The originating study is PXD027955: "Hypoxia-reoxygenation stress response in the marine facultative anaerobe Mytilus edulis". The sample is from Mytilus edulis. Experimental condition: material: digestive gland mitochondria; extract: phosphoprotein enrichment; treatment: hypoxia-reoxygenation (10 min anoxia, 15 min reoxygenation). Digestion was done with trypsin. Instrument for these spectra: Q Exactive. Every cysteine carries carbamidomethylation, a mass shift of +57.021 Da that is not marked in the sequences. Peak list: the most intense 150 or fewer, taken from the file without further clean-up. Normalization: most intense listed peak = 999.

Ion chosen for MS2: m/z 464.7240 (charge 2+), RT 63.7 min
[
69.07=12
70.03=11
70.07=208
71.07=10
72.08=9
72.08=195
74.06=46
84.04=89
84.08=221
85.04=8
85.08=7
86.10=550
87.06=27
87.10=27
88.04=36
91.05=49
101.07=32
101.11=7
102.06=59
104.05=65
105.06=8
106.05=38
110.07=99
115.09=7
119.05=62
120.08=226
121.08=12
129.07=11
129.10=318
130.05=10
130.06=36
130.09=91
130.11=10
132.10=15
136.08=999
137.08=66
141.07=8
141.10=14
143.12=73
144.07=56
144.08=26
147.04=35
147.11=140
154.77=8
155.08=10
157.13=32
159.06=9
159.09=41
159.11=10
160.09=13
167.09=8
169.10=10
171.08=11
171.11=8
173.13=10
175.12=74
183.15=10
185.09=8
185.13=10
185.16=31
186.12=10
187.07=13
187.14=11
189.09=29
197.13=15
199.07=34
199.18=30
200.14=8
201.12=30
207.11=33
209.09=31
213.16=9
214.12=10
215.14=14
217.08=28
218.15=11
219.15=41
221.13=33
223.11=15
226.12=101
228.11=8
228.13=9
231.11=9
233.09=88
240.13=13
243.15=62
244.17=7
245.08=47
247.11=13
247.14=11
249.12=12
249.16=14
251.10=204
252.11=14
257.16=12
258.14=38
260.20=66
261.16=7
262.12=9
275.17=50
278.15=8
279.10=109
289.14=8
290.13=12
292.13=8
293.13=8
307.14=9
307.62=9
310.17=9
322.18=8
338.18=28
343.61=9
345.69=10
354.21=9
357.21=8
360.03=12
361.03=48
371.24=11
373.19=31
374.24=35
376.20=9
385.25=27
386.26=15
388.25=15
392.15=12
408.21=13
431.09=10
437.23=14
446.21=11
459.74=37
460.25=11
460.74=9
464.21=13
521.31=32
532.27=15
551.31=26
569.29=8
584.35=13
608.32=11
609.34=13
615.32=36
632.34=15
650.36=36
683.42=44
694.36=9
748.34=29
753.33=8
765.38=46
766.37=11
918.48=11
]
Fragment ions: 132.10 y1 +L, 260.20 y2 +K, 374.24 y3 +N, 521.31 y4 +F, 261.16 y4^2, 765.38 y6 +DE, 279.10 b2 +YD, 357.21 y3-NH3, 632.34 y5-H2O, 748.34 y6-NH3, 251.10 a2, 392.15 internal-DEF, 84.04 immonium E-H2O, 84.08 immonium K-NH3, 86.10 immonium L/I, 87.06 immonium N, 88.04 immonium D, 101.11 immonium K, 102.06 immonium E, 120.08 immonium F, 136.08 immonium Y, 85.08 immonium K-NH3 13C, 87.10 immonium L/I 13C, 121.08 immonium F 13C, 137.08 immonium Y 13C, 252.11 a2 13C
ID: YDEFNKL
Estimated confidence: 98%
Next best: n/a
Error: -0.4 ppm | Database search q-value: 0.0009 | Residues the ladder does not order: none